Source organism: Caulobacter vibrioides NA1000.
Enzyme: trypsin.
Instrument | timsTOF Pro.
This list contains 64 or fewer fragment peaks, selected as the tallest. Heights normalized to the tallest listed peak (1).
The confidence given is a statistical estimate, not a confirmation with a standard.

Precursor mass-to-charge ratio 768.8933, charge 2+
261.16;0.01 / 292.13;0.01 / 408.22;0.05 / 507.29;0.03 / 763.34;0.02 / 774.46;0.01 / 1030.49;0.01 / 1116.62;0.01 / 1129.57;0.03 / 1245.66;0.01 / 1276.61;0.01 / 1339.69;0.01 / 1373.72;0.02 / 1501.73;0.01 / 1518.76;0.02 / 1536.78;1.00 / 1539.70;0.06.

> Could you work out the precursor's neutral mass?
With 1.00728 as the proton mass, (m/z − 1.00728) × 2 = 1535.772 Da.

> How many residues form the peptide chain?
14 residues in total.

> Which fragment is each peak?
{"y3": 261.16, "b2": 292.13, "y4": 408.22, "y5": 507.29, "b6": 763.34, "y8": 774.46, "b9": 1030.49, "y11": 1116.62, "b10": 1129.57, "y12": 1245.66, "b11": 1276.61, "y13": 1373.72, "prec": 1536.78}

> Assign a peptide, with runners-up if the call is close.
YQEEGRPAVVFGGK [secure]

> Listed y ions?
y3, y4, y5, y8, y11, y12 and y13.

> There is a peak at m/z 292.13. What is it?
The ion observed at m/z 292.13 is b2. It represents the first 2 residues (YQ), charge 1+.

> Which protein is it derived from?
Aconitate hydratase (acnA, A0A0H3CE29), residues 759 to 772.

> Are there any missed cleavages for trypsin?
There are none.